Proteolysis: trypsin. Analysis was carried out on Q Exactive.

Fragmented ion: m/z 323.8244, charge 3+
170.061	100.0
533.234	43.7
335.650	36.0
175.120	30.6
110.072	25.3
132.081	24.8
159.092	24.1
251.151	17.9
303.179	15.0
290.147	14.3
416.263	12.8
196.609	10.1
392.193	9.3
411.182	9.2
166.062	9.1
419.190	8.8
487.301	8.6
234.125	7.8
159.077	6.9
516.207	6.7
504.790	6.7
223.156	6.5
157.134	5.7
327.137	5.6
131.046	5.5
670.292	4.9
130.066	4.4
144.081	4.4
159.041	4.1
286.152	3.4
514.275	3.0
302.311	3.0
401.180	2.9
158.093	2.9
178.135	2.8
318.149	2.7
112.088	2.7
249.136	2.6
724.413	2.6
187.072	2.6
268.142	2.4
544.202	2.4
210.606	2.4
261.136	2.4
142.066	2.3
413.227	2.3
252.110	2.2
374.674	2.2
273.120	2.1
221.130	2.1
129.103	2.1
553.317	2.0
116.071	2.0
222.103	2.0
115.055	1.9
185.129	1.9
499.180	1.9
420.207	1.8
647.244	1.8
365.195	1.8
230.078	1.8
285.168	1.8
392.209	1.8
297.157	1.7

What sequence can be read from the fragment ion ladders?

A precursor at m/z 323.8244 with charge 3+ means a neutral mass of 968.451 Da.

Reading the y ions from the C-terminus, with water plus a proton (19.018) as the start:
y1 175.120: +156.102 = R
y2 290.147: +115.027 = D
y3 419.190: +129.043 = E
y4 533.234: +114.044 = N
y5 670.292: +137.058 = H
How far from the last y ion to MH+? 299.17 = a gap that could be L/I + W

Together the steps give <299.17>HNEDR, with each open stretch written as its mass.

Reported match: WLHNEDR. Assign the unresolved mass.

Gap 299.17 -> WL (299.163)
Total: 968.446 Da calculated, 968.451 Da from the precursor.

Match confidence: 99%
Ion assignments:
110.072 → imm H
112.088 → imm R-NH3
158.093 → y1-NH3
159.092 → imm W
175.120 → y1
223.156 → internal-LH-CO
251.151 → internal-LH
252.110 → internal-HN
273.120 → y2-NH3
290.147 → y2
318.149 → precursor-NH3+++
327.137 → y5-NH3++
335.650 → y5++
365.195 → internal-LHN
392.193 → y6++
401.180 → y3-H2O
419.190 → y3
516.207 → y4-NH3
533.234 → y4
670.292 → y5